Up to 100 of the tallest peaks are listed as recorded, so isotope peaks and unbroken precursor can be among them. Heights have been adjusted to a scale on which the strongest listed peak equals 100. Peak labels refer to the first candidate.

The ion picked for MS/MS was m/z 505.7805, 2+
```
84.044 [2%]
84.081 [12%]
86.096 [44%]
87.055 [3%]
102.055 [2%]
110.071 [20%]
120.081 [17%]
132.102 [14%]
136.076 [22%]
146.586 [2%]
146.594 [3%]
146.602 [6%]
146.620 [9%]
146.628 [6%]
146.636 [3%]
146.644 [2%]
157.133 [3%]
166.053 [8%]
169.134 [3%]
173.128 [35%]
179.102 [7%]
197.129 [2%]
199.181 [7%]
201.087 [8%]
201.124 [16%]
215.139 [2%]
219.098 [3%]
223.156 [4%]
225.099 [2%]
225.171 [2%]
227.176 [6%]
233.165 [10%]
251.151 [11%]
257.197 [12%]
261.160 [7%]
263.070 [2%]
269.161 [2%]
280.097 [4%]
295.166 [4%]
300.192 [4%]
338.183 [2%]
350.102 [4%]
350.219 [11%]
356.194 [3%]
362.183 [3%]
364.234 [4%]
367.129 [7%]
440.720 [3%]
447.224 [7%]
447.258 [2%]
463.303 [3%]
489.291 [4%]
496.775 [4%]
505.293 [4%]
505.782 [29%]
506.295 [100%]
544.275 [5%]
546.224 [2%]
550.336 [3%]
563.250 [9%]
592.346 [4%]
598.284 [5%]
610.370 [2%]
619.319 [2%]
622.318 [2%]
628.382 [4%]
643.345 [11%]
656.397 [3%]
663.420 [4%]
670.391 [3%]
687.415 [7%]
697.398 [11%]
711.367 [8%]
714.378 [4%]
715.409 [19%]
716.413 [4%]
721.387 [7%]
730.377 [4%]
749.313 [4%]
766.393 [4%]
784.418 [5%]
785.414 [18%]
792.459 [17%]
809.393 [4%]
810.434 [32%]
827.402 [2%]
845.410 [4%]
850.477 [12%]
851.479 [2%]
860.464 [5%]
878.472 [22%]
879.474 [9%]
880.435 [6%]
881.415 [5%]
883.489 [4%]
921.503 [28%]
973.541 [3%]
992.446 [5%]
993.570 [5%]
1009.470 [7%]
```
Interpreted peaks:
y2: 219.098
y5: 598.284
y6: 711.367
y7: 810.434
b2: 201.124
b3: 300.192
b5: 550.336
b6: 663.420
b7: 792.459
b8: 921.503
y2-H2O: 201.087
a2: 173.128
p-H2O^2+: 496.775
p^2+: 505.782
int(VLH): 350.219
int(LHI): 364.234
int(LVLH): 463.303
immonium E-H2O: 84.044
immonium L/I: 86.096
immonium E: 102.055
immonium H: 110.071
Leading candidate: SLVLHIEEA
Chance of being right: 0.99
Also possible: none
PTMs: none; Precursor mass error: +2.0 ppm; Intensity explained: 34%; Cleavages seen: 7 of 8; Protein: Ras GTPase-activating protein 1 (RASA1, P20936); Measured neutral mass: 1009.546 Da; Residues the ladder does not order: S1-L2
Probable co-eluting peptide: FLADPVSNM[Oxidation] (2+, m/z 505.24): y1 166.053, b2 261.160, y2 280.097, y3 367.129, b4 447.224, b5 544.275, y5 563.250, b6 643.345, b7 730.377, y7 749.313

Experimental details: Organism of origin: Homo sapiens. Recorded for this sample: run type: fraction series; strain: SK-N-MC expressing HLA-A*02:01; material: cells; health: Ewing sarcoma; treatment: untreated; extract: HLA class I peptides (bb7.2 immunoprecipitation); fraction: 2. Prep note: protease digestion skipped. Acquired on Orbitrap Fusion.